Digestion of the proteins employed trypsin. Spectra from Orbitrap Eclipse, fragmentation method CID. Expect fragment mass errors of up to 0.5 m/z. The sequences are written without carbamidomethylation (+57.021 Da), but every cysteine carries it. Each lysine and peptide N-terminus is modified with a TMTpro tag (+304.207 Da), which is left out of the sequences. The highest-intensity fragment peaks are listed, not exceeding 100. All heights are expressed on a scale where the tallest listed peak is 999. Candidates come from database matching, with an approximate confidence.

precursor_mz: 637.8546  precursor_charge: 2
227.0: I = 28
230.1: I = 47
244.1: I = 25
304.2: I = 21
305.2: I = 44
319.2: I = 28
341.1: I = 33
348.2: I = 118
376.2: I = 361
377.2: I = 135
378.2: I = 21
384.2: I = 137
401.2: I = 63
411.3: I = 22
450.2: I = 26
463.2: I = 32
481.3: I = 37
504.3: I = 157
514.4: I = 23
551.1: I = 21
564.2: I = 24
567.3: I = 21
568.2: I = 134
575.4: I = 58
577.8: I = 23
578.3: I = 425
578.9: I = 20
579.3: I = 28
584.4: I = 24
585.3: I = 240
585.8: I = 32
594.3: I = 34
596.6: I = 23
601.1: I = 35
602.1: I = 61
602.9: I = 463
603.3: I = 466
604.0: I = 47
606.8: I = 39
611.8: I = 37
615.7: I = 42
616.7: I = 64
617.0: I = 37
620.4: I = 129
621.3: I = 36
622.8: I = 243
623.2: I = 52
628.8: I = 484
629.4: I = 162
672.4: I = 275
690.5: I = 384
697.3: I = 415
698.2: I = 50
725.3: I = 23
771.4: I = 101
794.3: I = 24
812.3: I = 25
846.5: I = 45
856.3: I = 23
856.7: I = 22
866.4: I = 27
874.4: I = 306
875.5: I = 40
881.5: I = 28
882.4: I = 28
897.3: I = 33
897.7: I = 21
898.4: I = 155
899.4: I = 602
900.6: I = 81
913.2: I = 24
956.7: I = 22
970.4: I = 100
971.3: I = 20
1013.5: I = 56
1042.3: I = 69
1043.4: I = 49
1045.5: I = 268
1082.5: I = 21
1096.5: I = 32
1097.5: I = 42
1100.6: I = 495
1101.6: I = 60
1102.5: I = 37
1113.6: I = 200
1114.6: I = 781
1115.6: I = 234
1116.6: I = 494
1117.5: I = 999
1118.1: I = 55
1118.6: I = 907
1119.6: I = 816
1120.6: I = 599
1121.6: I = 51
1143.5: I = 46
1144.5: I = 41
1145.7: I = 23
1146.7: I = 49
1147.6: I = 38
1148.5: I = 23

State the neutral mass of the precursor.
Multiplying (m/z − 1.00728) by 2 gives a neutral mass of 1273.695 Da.

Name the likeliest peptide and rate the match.
AQVSPSPER
Reliability: confident, 99%
Other contenders: none

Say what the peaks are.
y_2 304.2
a_1 348.2
b_1 376.2
y_3-NH3 384.2
y_3 401.2
b_2 504.3
y_5-H2O 567.3
y_5-NH3 568.2
a_3 575.4
y_5 585.3
b_3 603.3
p-H2O^2+ 628.8
y_6 or b_4-H2O 672.4
b_4 690.5
y_7 771.4
a_6 846.5
b_6 874.4
b_6 M+1 875.5
y_8-H2O 881.5
y_8-NH3 882.4
y_8 899.4
y_8 M+1 900.6
b_8-H2O 1082.5
b_8 1100.6
b_8 M+1 1101.6

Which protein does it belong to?
Transcriptional factor in putative operon for degradation of branched-chain alkanes, nitroalkanes and may be also cyclic ketones, alkenoic acids (KY5_7028, A0A291QKL0), residues 18 to 26.